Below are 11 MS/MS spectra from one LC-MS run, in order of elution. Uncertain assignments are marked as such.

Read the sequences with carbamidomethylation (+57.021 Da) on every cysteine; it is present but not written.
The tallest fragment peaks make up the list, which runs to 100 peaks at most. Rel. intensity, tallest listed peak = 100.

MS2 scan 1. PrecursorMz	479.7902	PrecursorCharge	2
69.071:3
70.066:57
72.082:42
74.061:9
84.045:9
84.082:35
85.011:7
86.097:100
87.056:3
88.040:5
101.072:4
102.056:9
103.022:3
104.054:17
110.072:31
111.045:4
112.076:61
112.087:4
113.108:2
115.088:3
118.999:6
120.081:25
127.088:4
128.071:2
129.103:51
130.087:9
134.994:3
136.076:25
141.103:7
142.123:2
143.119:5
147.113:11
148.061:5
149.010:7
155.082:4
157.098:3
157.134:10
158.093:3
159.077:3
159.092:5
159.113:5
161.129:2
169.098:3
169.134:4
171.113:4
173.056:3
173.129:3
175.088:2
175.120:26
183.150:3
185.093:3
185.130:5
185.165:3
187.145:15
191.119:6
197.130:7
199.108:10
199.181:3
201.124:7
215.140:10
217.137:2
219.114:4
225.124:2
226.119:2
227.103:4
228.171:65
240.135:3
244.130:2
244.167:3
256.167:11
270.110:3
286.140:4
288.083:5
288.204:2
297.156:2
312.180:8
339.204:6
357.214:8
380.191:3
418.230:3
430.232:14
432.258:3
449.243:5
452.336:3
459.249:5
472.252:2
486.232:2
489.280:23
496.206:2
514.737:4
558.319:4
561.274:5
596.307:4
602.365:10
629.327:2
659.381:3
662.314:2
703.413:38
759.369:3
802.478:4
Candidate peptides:
- K[+27.9949]VTLGGSIR: low, 55%
- [+27.9949]-KVTLGGSIR: very low, 10%
The site of the modification is ambiguous.
Measured neutral mass: 957.566 Da
What each peak is (first sequence):
72.082 → immonium V
74.061 → immonium T
86.097 → immonium L/I
112.087 → immonium R-NH3
129.103 → a1+
158.093 → y1-NH3+
175.120 → y1+
228.171 → a2+
256.167 → b2+
288.204 → y2+
339.204 → b3-H2O+
357.214 → b3+
432.258 → y4+
472.252 → y5-NH3+
489.280 → y5+
602.365 → y6+
703.413 → y7+
802.478 → y8+

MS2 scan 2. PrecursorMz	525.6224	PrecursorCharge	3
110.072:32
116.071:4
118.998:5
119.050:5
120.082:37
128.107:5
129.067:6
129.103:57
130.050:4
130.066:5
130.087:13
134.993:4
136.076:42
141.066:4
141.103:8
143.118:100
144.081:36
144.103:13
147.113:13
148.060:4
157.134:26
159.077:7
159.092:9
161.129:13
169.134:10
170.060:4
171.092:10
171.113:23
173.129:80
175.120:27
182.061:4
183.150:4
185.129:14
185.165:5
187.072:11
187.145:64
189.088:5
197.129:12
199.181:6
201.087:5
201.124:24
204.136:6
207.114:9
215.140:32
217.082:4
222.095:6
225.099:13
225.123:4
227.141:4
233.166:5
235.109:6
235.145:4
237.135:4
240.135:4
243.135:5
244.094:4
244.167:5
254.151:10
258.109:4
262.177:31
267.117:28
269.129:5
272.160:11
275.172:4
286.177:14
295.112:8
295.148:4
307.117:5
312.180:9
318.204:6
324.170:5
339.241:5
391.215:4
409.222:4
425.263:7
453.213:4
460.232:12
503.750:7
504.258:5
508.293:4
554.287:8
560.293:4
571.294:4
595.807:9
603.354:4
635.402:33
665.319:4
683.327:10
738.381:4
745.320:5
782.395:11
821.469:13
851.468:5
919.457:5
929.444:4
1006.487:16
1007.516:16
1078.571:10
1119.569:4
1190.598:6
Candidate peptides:
- GITIAISHVEYETK[+14.0157]: moderate, 65%
Measured neutral mass: 1573.845 Da
What each peak is:
110.072 → immonium H
136.076 → immonium Y
143.118 → a2+
144.103 → y1-NH3+
161.129 → y1+
171.113 → b2+
244.167 → a3+
254.151 → b3-H2O+
262.177 → y2+
269.129 → y4-NH3++
272.160 → b3+
286.177 → internal TIA
324.170 → internal SHV
391.215 → y3+
409.222 → internal AISH
453.213 → internal SHVE
460.232 → y7++
503.750 → y8++
554.287 → y4+
560.293 → y9++
595.807 → y10++
665.319 → y5-H2O+
683.327 → y5+
782.395 → y6+
919.457 → y7+
1006.487 → y8+
1119.569 → y9+
1190.598 → y10+

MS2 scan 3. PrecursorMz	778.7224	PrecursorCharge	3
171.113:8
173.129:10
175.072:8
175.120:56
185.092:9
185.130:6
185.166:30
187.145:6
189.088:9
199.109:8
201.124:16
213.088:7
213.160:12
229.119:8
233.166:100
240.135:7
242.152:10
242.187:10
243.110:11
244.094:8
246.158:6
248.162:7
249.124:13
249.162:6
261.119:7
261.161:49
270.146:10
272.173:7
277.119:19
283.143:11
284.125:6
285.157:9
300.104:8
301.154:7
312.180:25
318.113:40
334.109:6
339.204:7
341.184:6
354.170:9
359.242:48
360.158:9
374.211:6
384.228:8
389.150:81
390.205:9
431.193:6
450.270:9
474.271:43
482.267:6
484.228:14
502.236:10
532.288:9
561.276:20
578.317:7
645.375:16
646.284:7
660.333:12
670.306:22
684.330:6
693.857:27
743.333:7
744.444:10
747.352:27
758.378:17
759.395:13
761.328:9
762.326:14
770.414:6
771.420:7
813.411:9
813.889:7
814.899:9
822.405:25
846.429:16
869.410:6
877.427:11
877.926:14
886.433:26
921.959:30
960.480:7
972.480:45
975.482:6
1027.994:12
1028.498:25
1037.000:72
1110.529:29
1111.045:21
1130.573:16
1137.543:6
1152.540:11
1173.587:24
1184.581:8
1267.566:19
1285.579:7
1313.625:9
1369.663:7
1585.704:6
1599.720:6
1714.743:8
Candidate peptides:
- IFETAQQEGRPTSEVADDLAR via the M+1 peak: very high, 99%
PTMs: none
Elemental formula: C98H157N29O37
Monoisotopic mass: 2332.1295 Da
Explained intensity: 52%
Measured neutral mass: 2333.145 Da (M+1 peak)
What each peak is:
171.113 → internal VA
175.120 → y1+
185.130 → internal LA
189.088 → internal TS
199.109 → internal PT
201.124 → internal EV-CO
229.119 → internal EV
233.166 → a2+
246.158 → y2+
249.124 → internal FE-CO
261.161 → b2+
277.119 → internal FE
283.143 → internal TAQ-H2O
301.154 → internal TAQ
359.242 → y3+
390.205 → b3+
474.271 → y4+
660.333 → y6+
693.857 → y13++
758.378 → y14++
759.395 → y7+
813.411 → y15-H2O++
813.889 → y15-NH3++
822.405 → y15++
877.427 → y16-H2O++
877.926 → y16-NH3++
886.433 → y16++
921.959 → y17++
972.480 → y18++
975.482 → y9+
1027.994 → y19-H2O++
1028.498 → y19-NH3++
1037.000 → y19++
1110.529 → y20++
1173.587 → y11+
1369.663 → y13-NH3+

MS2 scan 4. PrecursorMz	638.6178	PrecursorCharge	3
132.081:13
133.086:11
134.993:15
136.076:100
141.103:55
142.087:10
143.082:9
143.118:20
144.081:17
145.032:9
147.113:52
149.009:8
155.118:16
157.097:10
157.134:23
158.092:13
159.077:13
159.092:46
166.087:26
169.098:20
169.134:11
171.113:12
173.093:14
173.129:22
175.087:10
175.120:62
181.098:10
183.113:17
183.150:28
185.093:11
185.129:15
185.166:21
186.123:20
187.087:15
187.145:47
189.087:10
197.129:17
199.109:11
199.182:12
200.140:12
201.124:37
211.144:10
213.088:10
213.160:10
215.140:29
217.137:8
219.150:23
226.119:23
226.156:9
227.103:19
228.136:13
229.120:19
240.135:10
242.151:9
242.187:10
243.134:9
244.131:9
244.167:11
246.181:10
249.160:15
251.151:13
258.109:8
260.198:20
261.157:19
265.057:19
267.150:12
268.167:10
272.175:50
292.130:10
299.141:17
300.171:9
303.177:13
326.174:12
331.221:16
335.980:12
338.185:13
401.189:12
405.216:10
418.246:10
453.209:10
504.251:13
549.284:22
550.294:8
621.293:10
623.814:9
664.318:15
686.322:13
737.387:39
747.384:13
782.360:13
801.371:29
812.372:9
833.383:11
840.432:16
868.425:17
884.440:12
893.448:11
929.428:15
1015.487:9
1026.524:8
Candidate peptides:
- LWTSSMDYQHDMGVSR via the M+1 peak: high, 85%
PTMs: none
Elemental formula: C81H121N23O27S2
Monoisotopic mass: 1911.8244 Da
Explained intensity: 23%
Measured neutral mass: 1912.832 Da (M+1 peak)
What each peak is:
136.076 → immonium Y
158.092 → y1-NH3+
159.092 → immonium W
175.120 → y1+
226.119 → internal GVS-H2O
244.131 → internal GVS
272.175 → a2+
300.171 → b2+
401.189 → y7++
418.246 → y4+
549.284 → y5+
801.371 → y7+
929.428 → y8+

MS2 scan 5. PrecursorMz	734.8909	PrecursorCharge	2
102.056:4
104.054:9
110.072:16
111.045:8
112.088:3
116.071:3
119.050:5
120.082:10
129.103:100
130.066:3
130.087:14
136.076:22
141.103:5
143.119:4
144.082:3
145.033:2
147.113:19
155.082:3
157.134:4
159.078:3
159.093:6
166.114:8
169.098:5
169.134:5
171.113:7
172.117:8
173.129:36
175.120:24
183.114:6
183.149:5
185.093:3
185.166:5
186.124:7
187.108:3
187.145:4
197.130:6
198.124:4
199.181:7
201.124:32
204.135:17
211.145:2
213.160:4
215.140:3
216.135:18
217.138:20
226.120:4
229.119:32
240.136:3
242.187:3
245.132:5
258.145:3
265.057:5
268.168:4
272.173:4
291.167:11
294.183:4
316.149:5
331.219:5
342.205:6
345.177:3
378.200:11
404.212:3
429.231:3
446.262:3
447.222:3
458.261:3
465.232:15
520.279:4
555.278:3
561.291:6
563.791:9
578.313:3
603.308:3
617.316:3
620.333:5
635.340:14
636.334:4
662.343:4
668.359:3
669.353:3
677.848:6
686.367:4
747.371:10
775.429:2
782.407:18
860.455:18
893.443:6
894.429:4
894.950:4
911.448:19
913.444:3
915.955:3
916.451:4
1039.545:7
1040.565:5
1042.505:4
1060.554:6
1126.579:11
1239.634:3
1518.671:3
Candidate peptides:
- IDLSKEFGLSSSGK via the M+1 peak: very high, 99%
PTMs: none
Elemental formula: C64H106N16O23
Monoisotopic mass: 1466.7617 Da
Explained intensity: 52%
Measured neutral mass: 1467.767 Da (M+1 peak)
What each peak is:
102.056 → immonium E
120.082 → immonium F
129.103 → y1-H2O+
130.087 → y1-NH3+
147.113 → y1+
186.124 → y2-H2O+
187.108 → y2-NH3+
201.124 → a2+
204.135 → y2+
229.119 → b2+
240.136 → internal GLS-H2O
258.145 → internal GLS
291.167 → y3+
316.149 → internal DLS
342.205 → b3+
345.177 → internal SKE
378.200 → y4+
429.231 → b4+
447.222 → y5-H2O+
458.261 → internal LSKE
465.232 → y5+
520.279 → y10++
555.278 → y11-NH3++
561.291 → y6-NH3+
563.791 → y11++
578.313 → y6+
620.333 → y12++
635.340 → y7+
668.359 → b6-H2O+
669.353 → b6-NH3+
677.848 → y13++
686.367 → b6+
782.407 → y8+
893.443 → y9-H2O+
894.429 → y9-NH3+
911.448 → y9+
1039.545 → y10+
1126.579 → y11+

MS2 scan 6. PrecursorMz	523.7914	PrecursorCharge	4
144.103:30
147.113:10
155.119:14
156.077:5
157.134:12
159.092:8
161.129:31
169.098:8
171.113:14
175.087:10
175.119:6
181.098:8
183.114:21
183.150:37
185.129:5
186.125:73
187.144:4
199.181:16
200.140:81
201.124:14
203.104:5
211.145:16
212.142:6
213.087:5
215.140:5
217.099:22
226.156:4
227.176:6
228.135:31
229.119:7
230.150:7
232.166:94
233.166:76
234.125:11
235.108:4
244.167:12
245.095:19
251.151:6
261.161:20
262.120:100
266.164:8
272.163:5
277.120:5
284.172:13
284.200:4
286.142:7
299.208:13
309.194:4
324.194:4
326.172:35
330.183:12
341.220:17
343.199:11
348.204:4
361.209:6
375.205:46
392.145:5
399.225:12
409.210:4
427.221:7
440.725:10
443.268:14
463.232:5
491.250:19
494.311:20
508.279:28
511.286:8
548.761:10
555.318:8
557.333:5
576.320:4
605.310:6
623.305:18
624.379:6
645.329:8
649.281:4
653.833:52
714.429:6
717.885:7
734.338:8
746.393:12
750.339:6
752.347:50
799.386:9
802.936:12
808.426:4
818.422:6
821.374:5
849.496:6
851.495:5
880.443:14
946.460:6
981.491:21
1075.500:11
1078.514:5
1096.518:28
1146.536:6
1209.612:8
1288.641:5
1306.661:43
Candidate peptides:
- IFNLLGKPIDTKEDFEAK[+14.0157]: moderate, 75%
- IFNLLGKPIDTKEDFE[+14.0157]AK: very low, 10%
The site of the modification is ambiguous.
Measured neutral mass: 2091.136 Da
What each peak is (first sequence):
144.103 → y1-NH3+
161.129 → y1+
171.113 → internal LG
183.150 → internal PI-CO
186.125 → internal GK
199.181 → internal LL-CO
200.140 → internal NL-CO
201.124 → internal ID-CO
211.145 → internal PI
212.142 → internal TK-H2O
215.140 → y2-NH3+
226.156 → internal KP
227.176 → internal LL
228.135 → internal NL
229.119 → internal ID
230.150 → internal TK
232.166 → y2+
233.166 → a2+
234.125 → internal FN-CO
261.161 → b2+
262.120 → internal FN
277.120 → internal FE
284.200 → internal LLG
299.208 → internal LGK
326.172 → internal PID
341.220 → internal NLL
343.199 → y3-H2O+
361.209 → y3+
375.205 → b3+
392.145 → internal EDF
427.221 → internal PIDT
440.725 → y7++
491.250 → y8++
508.279 → y4+
548.761 → y9++
555.318 → internal PIDTK
605.310 → y10++
623.305 → y5+
645.329 → y11-NH3++
653.833 → y11++
717.885 → y12++
734.338 → y6-H2O+
746.393 → y13++
752.347 → y6+
802.936 → y14++
880.443 → y7+
981.491 → y8+
1078.514 → y9-H2O+
1096.518 → y9+
1209.612 → y10+
1288.641 → y11-H2O+
1306.661 → y11+

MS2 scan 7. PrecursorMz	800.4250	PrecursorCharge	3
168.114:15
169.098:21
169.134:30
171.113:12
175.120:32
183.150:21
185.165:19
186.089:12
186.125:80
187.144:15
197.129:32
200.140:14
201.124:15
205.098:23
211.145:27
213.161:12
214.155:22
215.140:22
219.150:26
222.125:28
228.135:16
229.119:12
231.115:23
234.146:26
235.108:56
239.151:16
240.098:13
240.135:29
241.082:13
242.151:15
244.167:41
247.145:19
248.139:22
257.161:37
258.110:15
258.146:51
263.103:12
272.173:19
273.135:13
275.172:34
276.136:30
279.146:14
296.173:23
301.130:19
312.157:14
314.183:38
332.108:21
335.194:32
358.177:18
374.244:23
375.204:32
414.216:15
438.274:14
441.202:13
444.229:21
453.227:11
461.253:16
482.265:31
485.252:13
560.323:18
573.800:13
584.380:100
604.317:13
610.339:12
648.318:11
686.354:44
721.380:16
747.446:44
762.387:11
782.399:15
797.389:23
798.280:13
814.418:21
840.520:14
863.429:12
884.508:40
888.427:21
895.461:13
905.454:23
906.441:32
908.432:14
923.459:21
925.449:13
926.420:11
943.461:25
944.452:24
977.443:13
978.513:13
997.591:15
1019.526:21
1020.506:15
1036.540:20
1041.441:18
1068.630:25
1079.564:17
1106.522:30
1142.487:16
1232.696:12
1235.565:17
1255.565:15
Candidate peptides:
- GKQFVLTDDYYALHYPLVQK via the M+1 peak: very high, 99%
PTMs: none
Elemental formula: C114H168N26O31
Monoisotopic mass: 2397.2369 Da
Explained intensity: 34%
Measured neutral mass: 2398.253 Da (M+1 peak)
What each peak is:
168.114 → b2-H2O+
169.098 → b2-NH3+
186.125 → b2+
222.125 → b4-H2O++
244.167 → y4++
257.161 → y2-H2O+
258.146 → y2-NH3+
275.172 → y2+
296.173 → b3-H2O+
314.183 → b3+
374.244 → y3+
375.204 → internal QFV
414.216 → internal LHY
438.274 → internal PLVQ
444.229 → b4-NH3+
461.253 → b4+
485.252 → internal YALH
560.323 → b5+
584.380 → y5+
747.446 → y6+
863.429 → y14++
884.508 → y7+
997.591 → y8+
1068.630 → y9+

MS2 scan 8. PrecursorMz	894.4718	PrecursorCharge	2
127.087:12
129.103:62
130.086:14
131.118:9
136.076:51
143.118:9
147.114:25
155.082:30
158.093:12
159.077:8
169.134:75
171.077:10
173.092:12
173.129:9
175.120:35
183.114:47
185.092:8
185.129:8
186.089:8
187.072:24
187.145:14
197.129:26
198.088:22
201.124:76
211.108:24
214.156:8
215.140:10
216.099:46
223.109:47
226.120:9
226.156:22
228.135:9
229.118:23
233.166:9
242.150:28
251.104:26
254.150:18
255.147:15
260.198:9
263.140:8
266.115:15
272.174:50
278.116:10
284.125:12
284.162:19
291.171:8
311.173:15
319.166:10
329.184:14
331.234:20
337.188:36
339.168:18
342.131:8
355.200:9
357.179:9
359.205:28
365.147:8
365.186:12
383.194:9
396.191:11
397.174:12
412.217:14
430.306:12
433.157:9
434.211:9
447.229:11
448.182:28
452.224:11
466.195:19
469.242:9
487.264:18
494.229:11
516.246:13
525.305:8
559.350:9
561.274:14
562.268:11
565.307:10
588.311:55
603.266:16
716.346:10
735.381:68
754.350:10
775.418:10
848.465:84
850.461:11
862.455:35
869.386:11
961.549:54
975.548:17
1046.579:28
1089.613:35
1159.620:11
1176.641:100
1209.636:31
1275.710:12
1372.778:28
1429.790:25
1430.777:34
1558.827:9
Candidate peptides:
- SYNTLYAISTDEVAIK: high, 90%
PTMs: none
Elemental formula: C80H126N18O28
Monoisotopic mass: 1786.8989 Da
Explained intensity: 22%
Measured neutral mass: 1786.929 Da
What each peak is:
129.103 → y1-H2O+
130.086 → y1-NH3+
136.076 → immonium Y
147.114 → y1+
223.109 → a2+
251.104 → b2+
260.198 → y2+
331.234 → y3+
365.147 → b3+
430.306 → y4+
448.182 → b4-H2O+
466.195 → b4+
559.350 → y5+
561.274 → b5-H2O+
775.418 → y7+
862.455 → y8+
975.548 → y9+
1046.579 → y10+
1209.636 → y11+

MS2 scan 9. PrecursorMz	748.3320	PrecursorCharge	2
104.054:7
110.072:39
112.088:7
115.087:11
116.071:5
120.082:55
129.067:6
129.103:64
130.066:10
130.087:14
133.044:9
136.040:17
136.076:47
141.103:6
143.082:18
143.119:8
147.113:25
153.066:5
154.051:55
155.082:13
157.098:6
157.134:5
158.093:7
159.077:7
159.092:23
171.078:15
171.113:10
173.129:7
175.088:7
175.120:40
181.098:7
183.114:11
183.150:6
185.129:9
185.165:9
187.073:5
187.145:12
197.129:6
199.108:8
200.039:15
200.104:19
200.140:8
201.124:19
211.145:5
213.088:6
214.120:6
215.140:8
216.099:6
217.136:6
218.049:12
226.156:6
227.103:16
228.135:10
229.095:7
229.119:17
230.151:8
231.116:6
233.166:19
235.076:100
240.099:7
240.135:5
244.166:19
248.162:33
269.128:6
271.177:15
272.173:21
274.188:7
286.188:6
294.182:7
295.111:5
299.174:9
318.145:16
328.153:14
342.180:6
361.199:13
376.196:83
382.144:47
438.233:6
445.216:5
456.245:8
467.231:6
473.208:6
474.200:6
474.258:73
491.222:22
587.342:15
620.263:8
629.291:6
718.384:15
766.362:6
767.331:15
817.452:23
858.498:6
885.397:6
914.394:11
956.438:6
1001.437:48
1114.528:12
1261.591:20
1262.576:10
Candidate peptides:
- SM[+15.9949]FISFFEN[+0.9840]SNR: high, 85%
- SM[+15.9949]FISFFENSN[+0.9840]R: very low, 10%
The site of the modification is ambiguous.
PTMs: oxidation on M2 and deamidation on N9
Elemental formula: C66H94N16O22S
Monoisotopic mass: 1494.6449 Da
Explained intensity: 33%
Measured neutral mass: 1494.649 Da
What each peak is (first sequence):
104.054 → immonium M
112.088 → immonium R-NH3
120.082 → immonium F
158.093 → y1-NH3+
171.078 → b2-CH4SO+
175.120 → y1+
235.076 → b2+
318.145 → b3-CH4SO+
376.196 → y3+
382.144 → b3+
473.208 → y4-H2O+
474.200 → y4-NH3+
491.222 → y4+
620.263 → y5+
767.331 → y6+
914.394 → y7+
1001.437 → y8+
1114.528 → y9+
1261.591 → y10+

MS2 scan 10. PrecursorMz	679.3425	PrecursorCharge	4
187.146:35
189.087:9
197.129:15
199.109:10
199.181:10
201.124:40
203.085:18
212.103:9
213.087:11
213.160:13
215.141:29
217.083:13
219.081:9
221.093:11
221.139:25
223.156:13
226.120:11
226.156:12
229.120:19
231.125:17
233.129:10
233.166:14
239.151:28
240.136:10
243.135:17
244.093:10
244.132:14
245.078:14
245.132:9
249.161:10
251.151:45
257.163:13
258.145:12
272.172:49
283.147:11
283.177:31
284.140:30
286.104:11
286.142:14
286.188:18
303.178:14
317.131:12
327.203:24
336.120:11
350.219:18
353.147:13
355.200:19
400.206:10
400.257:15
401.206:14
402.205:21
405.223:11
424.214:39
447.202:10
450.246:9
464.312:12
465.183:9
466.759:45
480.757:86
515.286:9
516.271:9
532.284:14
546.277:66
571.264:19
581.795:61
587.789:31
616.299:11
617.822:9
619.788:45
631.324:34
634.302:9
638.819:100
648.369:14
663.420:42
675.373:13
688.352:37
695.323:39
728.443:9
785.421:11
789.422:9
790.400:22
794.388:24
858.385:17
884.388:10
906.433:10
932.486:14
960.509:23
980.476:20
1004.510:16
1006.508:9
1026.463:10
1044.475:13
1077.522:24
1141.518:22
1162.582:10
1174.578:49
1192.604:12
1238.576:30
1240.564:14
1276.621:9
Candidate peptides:
- GRPNHIDGLMANVVPPWYPEM[+15.9949]FR via the M+2 peak: very high, 98%
PTMs: oxidation on M21
Elemental formula: C123H182N34O32S2
Monoisotopic mass: 2711.3101 Da
Explained intensity: 43%
Measured neutral mass: 2713.341 Da (M+2 peak)
What each peak is:
283.147 → b8+++
286.142 → internal IDG
317.131 → internal MAN
424.214 → b8++
447.202 → internal PWY
480.757 → b9++
546.277 → b10++
571.264 → y8++
581.795 → b11++
587.789 → y9-CH4SO++
619.788 → y9++
631.324 → y5-CH4SO+
634.302 → internal PNHIDG
638.819 → b12++
675.373 → b6+
688.352 → b13++
695.323 → y5+
790.400 → b7+
794.388 → y6-CH4SO+
858.385 → y6+
960.509 → b9+
1026.463 → y7-H2O+
1044.475 → y7+
1077.522 → y8-CH4SO+
1141.518 → y8+
1162.582 → b11+
1174.578 → y9-CH4SO+
1238.576 → y9+
1276.621 → b12+

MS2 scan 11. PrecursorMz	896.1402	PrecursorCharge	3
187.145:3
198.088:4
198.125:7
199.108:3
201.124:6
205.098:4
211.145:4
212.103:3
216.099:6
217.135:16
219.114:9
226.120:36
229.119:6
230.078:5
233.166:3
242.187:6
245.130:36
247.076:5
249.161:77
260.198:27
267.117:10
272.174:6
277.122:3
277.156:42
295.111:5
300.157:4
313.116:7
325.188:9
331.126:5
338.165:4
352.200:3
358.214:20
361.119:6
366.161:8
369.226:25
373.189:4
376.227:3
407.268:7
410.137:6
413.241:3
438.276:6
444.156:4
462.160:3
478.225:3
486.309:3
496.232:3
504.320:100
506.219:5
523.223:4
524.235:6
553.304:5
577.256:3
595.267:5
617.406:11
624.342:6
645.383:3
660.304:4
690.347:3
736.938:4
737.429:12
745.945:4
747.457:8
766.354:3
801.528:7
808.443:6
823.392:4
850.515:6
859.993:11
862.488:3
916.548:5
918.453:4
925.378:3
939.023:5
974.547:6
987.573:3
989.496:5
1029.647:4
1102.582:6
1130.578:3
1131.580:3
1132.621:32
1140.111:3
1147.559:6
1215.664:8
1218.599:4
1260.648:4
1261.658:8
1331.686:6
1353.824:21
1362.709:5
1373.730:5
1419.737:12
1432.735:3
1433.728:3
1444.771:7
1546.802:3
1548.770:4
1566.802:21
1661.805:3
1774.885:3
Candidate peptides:
- LYMDNTAGTPMHPQVIDAIIPFLK via the M+1 peak: high, 95%
- LYMDN[+0.9840]TAGTPMHPQVIDAIIPFLK: very low, 5%
A deamidated peptide is hard to tell from a heavier isotope of the unmodified one.
PTMs: none
Elemental formula: C123H193N29O34S2
Monoisotopic mass: 2684.3706 Da
Explained intensity: 49%
Measured neutral mass: 2685.399 Da (M+1 peak)
What each peak is (first sequence):
242.187 → y2-H2O+
249.161 → a2+
260.198 → y2+
277.156 → b2+
300.157 → internal IDA
313.116 → internal DNT-H2O
325.188 → internal PQV
331.126 → internal DNT
358.214 → internal IPF
361.119 → internal MDN
366.161 → internal PMH
407.268 → y3+
410.137 → internal YMD
413.241 → internal IDAI
438.276 → internal PQVI
486.309 → y4-H2O+
504.320 → y4+
523.223 → b4+
553.304 → internal PQVID
617.406 → y5+
624.342 → internal PQVIDA
690.347 → internal PMHPQV
736.938 → y13-H2O++
737.429 → y13-NH3++
745.945 → y13++
801.528 → y7+
859.993 → y15++
916.548 → y8+
939.023 → y17++
974.547 → y18++
1029.647 → y9+
1353.824 → y12+

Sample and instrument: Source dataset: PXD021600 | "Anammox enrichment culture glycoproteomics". The study's record names Candidatus Kuenenia stuttgartensis and Candidatus Brocadia sapporoensis. Recorded for this sample: material: enrichment culture biomass. Enzymatic digestion was performed using trypsin. Recorded with HCD fragmentation (instrument: Q Exactive).